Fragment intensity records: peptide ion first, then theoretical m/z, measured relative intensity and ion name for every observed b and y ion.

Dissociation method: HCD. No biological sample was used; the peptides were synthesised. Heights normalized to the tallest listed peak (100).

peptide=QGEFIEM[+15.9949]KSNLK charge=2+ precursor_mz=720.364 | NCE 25
147.1128 <42> y1
186.0873 <23> b2
260.1969 <22> y2
315.1299 <65> b3
374.2398 <9> y3
461.2718 <27> y4
462.1983 <23> b4
563.3022 <35> y9²⁺
575.2824 <25> b5
589.3668 <21> y5
590.7688 <14> b10²⁺
627.8235 <34> y10²⁺
647.3108 <16> b11²⁺
656.3343 <19> y11²⁺
704.3250 <17> b6
736.4022 <40> y6
865.4448 <100> y7
978.5289 <56> y8
1125.5973 <61> y9
1180.5303 <6> b10
1254.6399 <6> y10
1293.6144 <10> b11

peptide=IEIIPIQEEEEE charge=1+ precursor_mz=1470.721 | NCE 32
148.0604 <3> y1
243.1339 <100> b2
277.1030 <6> y2
356.2180 <83> b3
406.1456 <2> y3
469.3021 <10> b4
535.1882 <3> y4
566.3548 <14> b5
664.2308 <3> y5
679.4389 <2> b6
792.2894 <12> y6
807.4974 <2> b7
936.5400 <2> b8
1002.4262 <63> y8
1115.5103 <9> y9

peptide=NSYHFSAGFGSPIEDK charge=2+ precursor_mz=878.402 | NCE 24
147.1128 <20> y1
262.1397 <40> y2
391.1823 <20> y3
502.2045 <80> b4
601.3192 <60> y5
649.2729 <60> b5
696.3331 <100> y13²⁺
736.3049 <20> b6
745.3727 <40> y7
777.8648 <60> y14²⁺
807.3420 <20> b7
821.3808 <40> y15²⁺
949.4625 <60> y9
1020.4996 <40> y10
1107.5317 <100> y11
1155.4854 <40> b11
1254.6001 <80> y12
1391.6591 <20> y13

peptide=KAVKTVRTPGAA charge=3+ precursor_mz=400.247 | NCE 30
161.0921 <27> y2
200.1394 <7> b2
218.1135 <2> y3
299.2078 <13> b3
315.1663 <4> y4
392.2636 <4> b7²⁺
427.3027 <8> b4
442.7874 <7> b8²⁺
450.7667 <7> y9²⁺
500.3009 <2> y10²⁺
519.8246 <100> b10²⁺
535.8195 <7> y11²⁺
555.3431 <69> b11²⁺
572.3151 <10> y6
671.3835 <9> y7
772.4312 <10> y8
884.5676 <2> b8
900.5261 <3> y9
1038.6418 <1> b10

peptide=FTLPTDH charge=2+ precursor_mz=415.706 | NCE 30
156.0768 <34> y1
235.1057 <8> y4²⁺
249.1234 <22> b2
271.1037 <26> y2
291.6477 <4> y5²⁺
372.1514 <16> y3
469.2041 <100> y4
582.2882 <29> y5
683.3359 <7> y6

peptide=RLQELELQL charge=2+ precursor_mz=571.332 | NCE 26
132.1019 <8> y1
260.1605 <16> y2
320.6925 <4> b5²⁺
373.2445 <3> y3
385.2138 <12> b6²⁺
398.2510 <5> b3
441.7558 <8> b7²⁺
505.7851 <3> b8²⁺
527.2936 <9> b4
640.3777 <21> b5
769.4203 <100> b6
882.5043 <63> b7
1010.5629 <16> b8

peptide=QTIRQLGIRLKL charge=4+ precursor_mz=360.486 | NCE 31
132.1019 <79> y1
187.1441 <10> y3²⁺
230.1135 <7> b2
250.1530 <6> b4²⁺
260.1969 <21> y2
350.2474 <21> y6²⁺
366.2486 <54> y9³⁺
393.9155 <41> b10³⁺
403.9433 <11> y10³⁺
436.6139 <100> b11³⁺
437.6259 <14> y11³⁺
499.2987 <39> b4
529.3820 <17> y4
548.8693 <33> y9²⁺
590.3697 <37> b10²⁺
605.4113 <9> y10²⁺
642.4661 <16> y5
699.4875 <50> y6
812.5717 <7> y7

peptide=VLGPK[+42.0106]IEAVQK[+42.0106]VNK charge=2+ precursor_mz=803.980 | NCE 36
147.1128 <11> y1
213.1598 <18> b2
261.1557 <55> y2
270.1812 <17> b3
360.2242 <27> y3
530.3297 <44> y4
537.3395 <10> b5
539.3188 <2> b10²⁺
658.3882 <37> y5
669.3930 <31> y11²⁺
757.4567 <31> y6
828.4938 <50> y7
850.5033 <7> b8
957.5364 <100> y8
1070.6205 <80> y9
1240.7260 <18> y10
1337.7787 <7> y11
1394.8002 <11> y12

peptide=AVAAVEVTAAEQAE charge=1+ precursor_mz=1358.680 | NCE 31
171.1128 <8> b2
242.1499 <27> b3
313.1870 <61> b4
412.2554 <43> b5
541.2980 <100> b6
640.3665 <33> b7
741.4141 <20> b8
812.4512 <8> b9
1140.5895 <9> b12

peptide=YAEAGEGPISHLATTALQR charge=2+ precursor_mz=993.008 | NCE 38
175.1190 <36> y1
235.1077 <65> b2
303.1775 <14> y2
364.1503 <30> b3
416.2616 <5> y3
487.2987 <16> y4
505.7907 <10> y9²⁺
549.3067 <15> y10²⁺
588.3464 <19> y5
654.3751 <8> y12²⁺
682.8859 <24> y13²⁺
689.3940 <48> y6
760.4312 <100> y7
775.9179 <10> y15²⁺
811.4365 <9> y16²⁺
873.5153 <94> y8
1010.5742 <79> y9
1097.6062 <99> y10
1112.5007 <10> b11
1210.6902 <15> y11
1307.7430 <42> y12
1364.7645 <46> y13
1493.8070 <6> y14
1550.8285 <15> y15

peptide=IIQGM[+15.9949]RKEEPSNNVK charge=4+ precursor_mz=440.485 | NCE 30
147.1128 <31> y1
227.1754 <16> b2
246.1812 <9> y2
329.6796 <32> y6²⁺
360.2242 <8> y3
468.9015 <12> y12³⁺
474.2671 <14> y4
511.5877 <68> y13³⁺
538.2753 <6> b14³⁺
549.2824 <100> y14³⁺
551.2897 <4> b9²⁺
561.2991 <14> y5
600.8202 <1> y10²⁺
643.3321 <1> b11²⁺
658.3519 <44> y6
674.3379 <3> y11²⁺
700.3536 <3> b12²⁺
702.8486 <49> y12²⁺
766.8779 <22> y13²⁺
787.3945 <5> y7
916.4371 <3> y8

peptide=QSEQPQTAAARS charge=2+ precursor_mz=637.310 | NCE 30
216.0979 <11> b2
333.1881 <6> y3
345.1405 <15> b3
401.2143 <26> y8²⁺
404.2252 <11> y4
473.1991 <8> b4
475.2623 <14> y5
576.3100 <17> y6
801.4213 <100> y8
929.4799 <11> y9
1058.5225 <10> y10

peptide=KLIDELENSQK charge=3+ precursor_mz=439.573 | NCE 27
147.1128 <11> y1
238.6268 <1> y4²⁺
242.1863 <4> b2
275.1714 <4> y2
355.2704 <13> b3
359.6901 <5> y6²⁺
362.2034 <15> y3
421.2369 <2> b7²⁺
470.2973 <24> b4
476.2463 <65> y4
599.3399 <100> b5
605.2889 <90> y5
712.4240 <34> b6
718.3730 <12> y6
841.4666 <5> b7